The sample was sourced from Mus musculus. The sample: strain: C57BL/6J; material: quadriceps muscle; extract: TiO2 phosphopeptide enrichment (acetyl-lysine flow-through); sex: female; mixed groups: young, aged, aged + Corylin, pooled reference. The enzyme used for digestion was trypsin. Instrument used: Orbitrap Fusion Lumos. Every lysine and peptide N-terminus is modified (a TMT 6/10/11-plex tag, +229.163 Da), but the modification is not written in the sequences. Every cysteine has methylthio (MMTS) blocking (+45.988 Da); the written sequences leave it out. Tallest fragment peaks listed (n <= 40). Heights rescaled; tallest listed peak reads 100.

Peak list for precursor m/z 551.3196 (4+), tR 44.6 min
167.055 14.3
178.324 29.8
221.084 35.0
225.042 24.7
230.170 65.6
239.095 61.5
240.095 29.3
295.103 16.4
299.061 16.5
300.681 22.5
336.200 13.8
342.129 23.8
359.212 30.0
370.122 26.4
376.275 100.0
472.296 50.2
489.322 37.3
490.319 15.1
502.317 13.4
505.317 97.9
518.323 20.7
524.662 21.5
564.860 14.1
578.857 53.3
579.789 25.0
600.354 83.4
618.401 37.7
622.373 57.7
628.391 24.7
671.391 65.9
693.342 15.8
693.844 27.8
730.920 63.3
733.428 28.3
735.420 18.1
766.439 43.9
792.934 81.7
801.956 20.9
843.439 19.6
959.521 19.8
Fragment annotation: [(230.170, "whole tag"), (342.129, "int. PED"), (359.212, "b1"), (376.275, "y1"), (472.296, "b2"), (502.317, "int. GKS"), (505.317, "y2"), (578.857, "b7^2"), (600.354, "b3"), (618.401, "y3"), (622.373, "b8^2"), (671.391, "b4"), (730.920, "y9^2"), (733.428, "y4"), (735.420, "b10^2"), (766.439, "y10^2"), (792.934, "b11^2"), (801.956, "y11^2"), (959.521, "y6")]
ID: ELQAAGKSPEDLEK 0.99
PTMs: only the fixed ones
Bonds covered: 11 of 13
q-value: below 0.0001
Order not shown by the fragments: G6-K7, P9-E10